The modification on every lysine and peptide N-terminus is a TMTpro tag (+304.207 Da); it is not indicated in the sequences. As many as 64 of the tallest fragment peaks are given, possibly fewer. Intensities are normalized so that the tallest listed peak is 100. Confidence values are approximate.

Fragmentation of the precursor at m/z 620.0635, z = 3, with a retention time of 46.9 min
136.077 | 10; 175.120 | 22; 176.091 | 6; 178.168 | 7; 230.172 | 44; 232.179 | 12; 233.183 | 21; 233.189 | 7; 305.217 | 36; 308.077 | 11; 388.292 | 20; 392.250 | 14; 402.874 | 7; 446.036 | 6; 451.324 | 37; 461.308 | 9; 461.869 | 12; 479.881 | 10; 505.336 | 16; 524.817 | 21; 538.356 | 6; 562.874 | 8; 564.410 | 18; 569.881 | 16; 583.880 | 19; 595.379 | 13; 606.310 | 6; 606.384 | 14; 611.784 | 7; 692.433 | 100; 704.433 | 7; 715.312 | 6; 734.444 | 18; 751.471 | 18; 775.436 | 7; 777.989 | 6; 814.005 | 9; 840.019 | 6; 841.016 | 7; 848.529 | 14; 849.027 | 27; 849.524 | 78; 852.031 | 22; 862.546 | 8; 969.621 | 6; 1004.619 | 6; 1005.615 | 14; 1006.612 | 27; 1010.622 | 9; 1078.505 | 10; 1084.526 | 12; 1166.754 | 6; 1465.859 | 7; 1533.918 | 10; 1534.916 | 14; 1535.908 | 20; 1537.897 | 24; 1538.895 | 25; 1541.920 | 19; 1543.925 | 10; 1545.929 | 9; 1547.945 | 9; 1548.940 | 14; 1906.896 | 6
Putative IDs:
- SLTQKPGSK, probability 0.99
PTMs: only the fixed ones
Calculated mass: 1857.1505 Da
Explained intensity: 29%
Protein's organism: Mus musculus
Neutral mass: 1857.169 Da
Order taken from the database: none
Ions assigned:
| m/z | ion |
|---|---|
| 692.433 | y4 |
| 451.324 | y1 |
| 305.217 | cleaved tag |
| 583.880 | b5^2 |
| 734.444 | b4 |
| 505.336 | b2 |
| 392.250 | b1 |
| 606.384 | b3 |
| 595.379 | y3 |
| 562.874 | y5^2 |
| 704.433 | b8^2 |
| 538.356 | y2 |
| 1166.754 | b5 |

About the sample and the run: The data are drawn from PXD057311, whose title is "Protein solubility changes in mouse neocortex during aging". Material from Mus musculus was analysed. Sample details: run type: fraction series; material: neocortex; fraction: basic pH fraction 30. Digest: trypsin. Spectra were recorded on Orbitrap Exploris 480 using HCD fragmentation.